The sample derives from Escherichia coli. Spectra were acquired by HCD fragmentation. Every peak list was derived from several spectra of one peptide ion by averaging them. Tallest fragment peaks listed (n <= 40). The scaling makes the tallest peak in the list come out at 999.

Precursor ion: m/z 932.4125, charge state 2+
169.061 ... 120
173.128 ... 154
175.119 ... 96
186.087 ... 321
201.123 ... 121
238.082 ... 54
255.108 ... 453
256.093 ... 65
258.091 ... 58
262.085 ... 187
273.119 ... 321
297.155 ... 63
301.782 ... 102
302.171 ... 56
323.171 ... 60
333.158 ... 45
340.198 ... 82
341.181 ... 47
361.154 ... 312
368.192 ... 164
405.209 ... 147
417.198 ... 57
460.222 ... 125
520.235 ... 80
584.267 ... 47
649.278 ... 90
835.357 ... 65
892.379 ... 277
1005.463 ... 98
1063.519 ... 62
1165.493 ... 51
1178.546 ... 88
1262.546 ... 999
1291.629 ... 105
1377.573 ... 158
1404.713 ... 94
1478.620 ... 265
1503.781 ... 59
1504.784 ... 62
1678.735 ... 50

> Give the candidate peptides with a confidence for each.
{"GQSITDPC(+57.02)LGWEDTER": "99%"}

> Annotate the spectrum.
ion	m/z
y1	175.12
y3	405.21
y4	520.24
y5	649.28
y6	835.36
y7	892.38
y8	1005.46
y9	1165.49
y10	1262.55
y11	1377.57
y12	1478.62
y14	1678.74
b2	186.09
b3	273.12
b2-NH3	169.06
b3-H2O	255.11
b3-NH3	256.09
b4-H2O	368.19
b6-H2O	584.27
internal SI-CO	173.13
internal SI	201.12
internal PC(+57.02)	258.09
internal SIT	302.17
internal SITD	417.20

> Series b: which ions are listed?
b2 and b3.